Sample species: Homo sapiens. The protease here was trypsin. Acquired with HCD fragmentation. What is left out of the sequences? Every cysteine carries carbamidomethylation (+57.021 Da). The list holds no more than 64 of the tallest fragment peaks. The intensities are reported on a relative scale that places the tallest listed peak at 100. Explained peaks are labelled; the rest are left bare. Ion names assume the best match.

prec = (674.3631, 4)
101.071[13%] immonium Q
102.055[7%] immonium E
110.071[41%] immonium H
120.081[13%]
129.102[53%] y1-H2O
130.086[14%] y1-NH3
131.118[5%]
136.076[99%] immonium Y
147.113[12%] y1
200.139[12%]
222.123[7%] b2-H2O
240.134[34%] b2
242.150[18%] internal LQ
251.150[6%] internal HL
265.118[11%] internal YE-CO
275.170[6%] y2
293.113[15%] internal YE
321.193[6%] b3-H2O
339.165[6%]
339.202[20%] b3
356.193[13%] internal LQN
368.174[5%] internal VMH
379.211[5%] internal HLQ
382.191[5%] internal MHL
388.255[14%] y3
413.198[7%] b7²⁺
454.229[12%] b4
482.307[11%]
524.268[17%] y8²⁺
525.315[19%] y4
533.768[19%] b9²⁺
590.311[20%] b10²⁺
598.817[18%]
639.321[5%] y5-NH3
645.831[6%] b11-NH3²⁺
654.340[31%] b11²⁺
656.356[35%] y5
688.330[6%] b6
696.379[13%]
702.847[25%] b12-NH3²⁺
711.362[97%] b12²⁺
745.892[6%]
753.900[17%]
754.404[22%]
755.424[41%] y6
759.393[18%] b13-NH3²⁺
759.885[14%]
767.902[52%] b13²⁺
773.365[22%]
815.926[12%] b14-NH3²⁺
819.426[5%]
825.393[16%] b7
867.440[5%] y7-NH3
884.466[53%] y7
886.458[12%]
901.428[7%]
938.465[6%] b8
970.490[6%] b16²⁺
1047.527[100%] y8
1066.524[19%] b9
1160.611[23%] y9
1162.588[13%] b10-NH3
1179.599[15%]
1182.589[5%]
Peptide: (pyro)-QKVDAYHLQLQNLLYEVMHLQK
How sure: fairly confident, 90%
Mods: cyclisation to pyroglutamate on the N-terminus; Calculated mass: 2693.3999 Da; Mass error: +8.7 ppm; Species: Homo sapiens